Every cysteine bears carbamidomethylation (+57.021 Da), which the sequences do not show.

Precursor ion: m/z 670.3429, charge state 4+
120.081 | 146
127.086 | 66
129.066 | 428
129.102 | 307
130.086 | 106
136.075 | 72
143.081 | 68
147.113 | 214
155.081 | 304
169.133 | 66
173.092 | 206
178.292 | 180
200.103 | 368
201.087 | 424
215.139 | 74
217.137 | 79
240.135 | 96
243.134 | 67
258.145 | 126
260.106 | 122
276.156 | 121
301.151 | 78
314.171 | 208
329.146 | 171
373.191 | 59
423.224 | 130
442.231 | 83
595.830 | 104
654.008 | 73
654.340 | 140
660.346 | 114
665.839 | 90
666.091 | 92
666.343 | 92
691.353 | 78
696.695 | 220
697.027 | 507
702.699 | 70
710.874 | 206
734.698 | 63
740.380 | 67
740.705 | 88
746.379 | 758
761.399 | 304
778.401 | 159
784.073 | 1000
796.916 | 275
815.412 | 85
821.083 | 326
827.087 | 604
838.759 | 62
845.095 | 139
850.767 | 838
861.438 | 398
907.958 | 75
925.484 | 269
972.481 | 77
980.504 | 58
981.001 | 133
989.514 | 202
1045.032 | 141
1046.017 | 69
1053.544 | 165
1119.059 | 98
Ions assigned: 147.113 = y1; 276.156 = y2; 423.224 = y3; 595.830 = y9^2; 660.346 = y10^2; 710.874 = y11^2; 761.399 = y12^2; 796.916 = y13^2; 861.438 = y14^2; 925.484 = y15^2; 989.514 = y16^2; 1053.544 = y17^2; 702.699 = y17^3; 1119.059 = y18^2; 746.379 = y18^3; 784.073 = y19^3; 827.087 = y20^3; 850.767 = y21^3; 129.066 = b2; 200.103 = b3; 329.146 = b4; 442.231 = b5; 129.102 = y1-H2O; 130.086 = y1-NH3; 258.145 = y2-H2O; 980.504 = y16-H2O^2; 981.001 = y16-NH3^2; 1045.032 = y17-NH3^2; 301.151 = a4; 665.839 = prec-H2O^4; 666.091 = prec-NH3^4; 143.081 = internal AA; 155.081 = internal AT-H2O; 173.092 = internal AT; 201.087 = internal AE; 215.139 = internal EL-CO; 243.134 = internal EL; 260.106 = internal MQ; 314.171 = internal AEL; 373.191 = internal LMQ; 120.081 = imm(F); 666.343 = prec-NH3^4+i
Candidates, best first:
1. GAAELMQQKEATTEQQLRELFEK [99%]
Chemical formula: C114H188N32O40S
Monoisotopic mass: 2677.3381 Da
Mass error: +1.6 ppm
Source protein: Betaine--homocysteine S-methyltransferase 1 (Bhmt, O35490)
Position in protein: 378-400
Observed mass: 2677.342 Da
Residues whose order the peaks leave open: G1-A2, Q15-L20

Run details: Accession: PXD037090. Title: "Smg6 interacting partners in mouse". The sample analysed here came from Mus musculus. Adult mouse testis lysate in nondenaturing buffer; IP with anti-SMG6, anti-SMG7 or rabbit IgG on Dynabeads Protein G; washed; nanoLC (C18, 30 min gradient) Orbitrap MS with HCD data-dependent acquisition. Sample conditions: material: chromatoid body from testis; genotype: Smg6 germ-cell conditional knockout (Ngn3-Cre); extract: DDX4 immunoprecipitation (chromatoid body isolation). Proteins were subjected to digestion with trypsin. The peptide ions were fragmented by HCD; the mass spectrometer was LTQ Orbitrap Elite.